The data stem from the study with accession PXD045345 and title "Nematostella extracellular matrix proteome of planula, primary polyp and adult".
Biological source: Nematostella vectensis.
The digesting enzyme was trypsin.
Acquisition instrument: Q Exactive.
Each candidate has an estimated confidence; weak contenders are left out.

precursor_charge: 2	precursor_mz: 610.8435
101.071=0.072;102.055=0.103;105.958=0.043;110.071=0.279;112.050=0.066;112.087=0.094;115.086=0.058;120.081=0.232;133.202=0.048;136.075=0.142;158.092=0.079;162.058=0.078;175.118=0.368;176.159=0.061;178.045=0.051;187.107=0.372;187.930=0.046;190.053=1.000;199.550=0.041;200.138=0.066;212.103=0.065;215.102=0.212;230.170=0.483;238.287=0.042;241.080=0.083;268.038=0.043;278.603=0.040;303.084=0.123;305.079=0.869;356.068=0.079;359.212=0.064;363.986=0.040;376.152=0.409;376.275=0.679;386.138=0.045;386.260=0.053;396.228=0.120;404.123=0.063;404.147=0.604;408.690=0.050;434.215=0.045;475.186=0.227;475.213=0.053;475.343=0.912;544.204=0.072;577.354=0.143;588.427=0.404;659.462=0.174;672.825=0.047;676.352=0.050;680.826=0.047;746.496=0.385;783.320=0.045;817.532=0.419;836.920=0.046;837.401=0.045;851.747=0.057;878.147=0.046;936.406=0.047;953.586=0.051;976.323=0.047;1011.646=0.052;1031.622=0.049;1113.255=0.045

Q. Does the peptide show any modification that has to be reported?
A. Yes. Modification list: acetylation on the N-terminus, oxidation on M1 and a TMT 6/10/11-plex tag on K9.

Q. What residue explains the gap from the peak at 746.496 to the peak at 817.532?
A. Between the peaks lies a gap of 71.036, matching alanine (A), for which the residue mass is 71.037.

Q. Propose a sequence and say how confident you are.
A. [Acetyl]-M[Oxidation]DVASAIVK[TMT6plex] (0.99)

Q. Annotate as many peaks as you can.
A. 162.058 a1 | 187.107 int DV-CO | 190.053 b1 | 215.102 int DV | 230.170 intact tag | 241.080 b2-CH4SO | 305.079 b2 | 376.152 a3 | 376.275 y1 | 386.138 b3-H2O | 404.147 b3 | 475.186 b4 | 475.343 y2 | 544.204 b5-H2O | 588.427 y3 | 659.462 y4 | 746.496 y5 | 817.532 y6 | 1031.622 y8

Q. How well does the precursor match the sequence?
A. The calculated value is m/z 610.8415, and the resulting error is +3.2 ppm.